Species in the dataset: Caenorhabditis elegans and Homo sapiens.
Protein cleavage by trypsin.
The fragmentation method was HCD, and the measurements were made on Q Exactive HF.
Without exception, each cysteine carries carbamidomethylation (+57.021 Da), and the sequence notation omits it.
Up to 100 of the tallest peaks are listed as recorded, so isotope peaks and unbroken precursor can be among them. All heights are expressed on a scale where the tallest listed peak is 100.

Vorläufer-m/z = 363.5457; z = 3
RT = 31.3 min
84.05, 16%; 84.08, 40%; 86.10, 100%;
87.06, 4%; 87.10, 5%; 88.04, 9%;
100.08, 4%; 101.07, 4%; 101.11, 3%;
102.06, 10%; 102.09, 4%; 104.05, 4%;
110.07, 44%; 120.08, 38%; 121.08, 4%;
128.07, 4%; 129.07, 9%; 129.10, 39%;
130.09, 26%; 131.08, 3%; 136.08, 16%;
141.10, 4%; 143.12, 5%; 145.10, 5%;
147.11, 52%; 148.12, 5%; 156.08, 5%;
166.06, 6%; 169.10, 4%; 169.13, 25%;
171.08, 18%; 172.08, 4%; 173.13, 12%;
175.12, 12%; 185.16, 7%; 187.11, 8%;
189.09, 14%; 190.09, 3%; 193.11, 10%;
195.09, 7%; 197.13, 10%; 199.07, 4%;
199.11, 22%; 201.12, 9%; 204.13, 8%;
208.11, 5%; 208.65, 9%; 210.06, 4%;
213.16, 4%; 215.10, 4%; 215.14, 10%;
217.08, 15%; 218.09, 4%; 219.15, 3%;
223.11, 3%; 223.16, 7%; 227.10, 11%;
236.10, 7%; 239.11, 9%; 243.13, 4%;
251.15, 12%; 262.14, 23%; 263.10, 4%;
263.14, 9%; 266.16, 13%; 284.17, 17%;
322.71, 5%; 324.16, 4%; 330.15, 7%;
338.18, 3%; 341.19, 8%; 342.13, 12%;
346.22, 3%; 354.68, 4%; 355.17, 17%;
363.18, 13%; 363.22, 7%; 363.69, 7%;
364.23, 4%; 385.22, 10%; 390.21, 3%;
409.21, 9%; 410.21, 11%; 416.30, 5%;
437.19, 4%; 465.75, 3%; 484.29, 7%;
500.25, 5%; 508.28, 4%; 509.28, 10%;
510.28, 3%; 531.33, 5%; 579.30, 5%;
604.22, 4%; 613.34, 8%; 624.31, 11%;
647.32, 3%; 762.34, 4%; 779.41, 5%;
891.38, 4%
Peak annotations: 147.11 [y(1)] | 204.13 [y(2)] | 341.19 [y(3)] | 579.30 [y(5)] | 779.41 [y(7)] | 390.21 [y(7)++] | 197.13 [b(2)] | 129.10 [y(1)-H2O] | 130.09 [y(1)-NH3] | 187.11 [y(2)-NH3] | 338.18 [y(6)-NH3++] | 169.13 [a(2)] | 84.08 [imm K-NH3] | 86.10 [imm L/I] | 101.11 [imm K] | 110.07 [imm H] | 87.10 [imm L/I iso1] | 148.12 [y(1) iso1]
Proposed peptides:
- PVLSLTHHGK: fairly confident, 95%
Theoretical neutral mass: 1087.6138 Da
Error: +1.3 ppm
Intensity explained: 37%
Bond coverage: 6 of 9
Protein match: Proton-coupled zinc antiporter SLC30A9, mitochondrial (slc-30a9, Q3V5J4)
Position in protein: 93-102
Taxon: Caenorhabditis elegans
Observed mass: 1087.615 Da
Order not shown by the fragments: P1-V2, S4-L5, T6-H7